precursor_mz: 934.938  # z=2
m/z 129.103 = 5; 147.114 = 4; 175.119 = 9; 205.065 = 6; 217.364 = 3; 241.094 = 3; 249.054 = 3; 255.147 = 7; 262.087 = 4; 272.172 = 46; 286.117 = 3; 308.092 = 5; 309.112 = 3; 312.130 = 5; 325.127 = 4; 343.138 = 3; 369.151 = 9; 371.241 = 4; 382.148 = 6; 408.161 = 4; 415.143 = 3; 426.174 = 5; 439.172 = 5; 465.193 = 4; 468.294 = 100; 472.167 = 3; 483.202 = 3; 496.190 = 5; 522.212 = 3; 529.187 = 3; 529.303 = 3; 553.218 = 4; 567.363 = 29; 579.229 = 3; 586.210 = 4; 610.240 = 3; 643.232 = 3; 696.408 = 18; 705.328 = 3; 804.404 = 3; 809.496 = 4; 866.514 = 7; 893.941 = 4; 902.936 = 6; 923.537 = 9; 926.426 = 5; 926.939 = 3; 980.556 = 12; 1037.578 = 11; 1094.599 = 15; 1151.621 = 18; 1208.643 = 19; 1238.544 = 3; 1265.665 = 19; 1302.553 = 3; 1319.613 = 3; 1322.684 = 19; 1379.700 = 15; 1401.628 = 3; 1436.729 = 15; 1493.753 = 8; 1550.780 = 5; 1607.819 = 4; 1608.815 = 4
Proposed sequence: M[+15.9949]GGGGGGGGGGGGGGGGIEVPVPR, probability 99%
Modified residues: oxidation on M1; Chemical formula: C74H121N27O28S; Calculated mass: 1867.8595 Da; Share of listed intensity explained: 80%; From protein: Far upstream element-binding protein 2 (khsrp, A0A8M1ND02); Protein's organism: Danio rerio; Neutral mass: 1867.861 Da; Order not shown by the fragments: M1-G2
Annotation:
y1	175.119
b2	205.065
y2-NH3	255.147
b3	262.087
y2	272.172
b5-CH4SO	312.130
b6-CH4SO	369.151
y3	371.241
b6-H2O	415.143
b7-CH4SO	426.174
y4	468.294
b7-H2O	472.167
b8-H2O	529.187
y5	567.363
b9-H2O	586.210
b10-H2O	643.232
y6	696.408
y21^2	804.404
y7	809.496
y8	866.514
prec-CH4SO^2	902.936
y9	923.537
prec-NH3^2	926.426
y10	980.556
y11	1037.578
y12	1094.599
y13	1151.621
y14	1208.643
y15	1265.665
y16	1322.684
y17	1379.700
y18	1436.729
y19	1493.753
y20	1550.780

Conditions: Material from Danio rerio was analysed. Conditions of this sample: material: whole brain homogenate. Proteins were proteolysed with trypsin. Analysis was carried out on Q Exactive.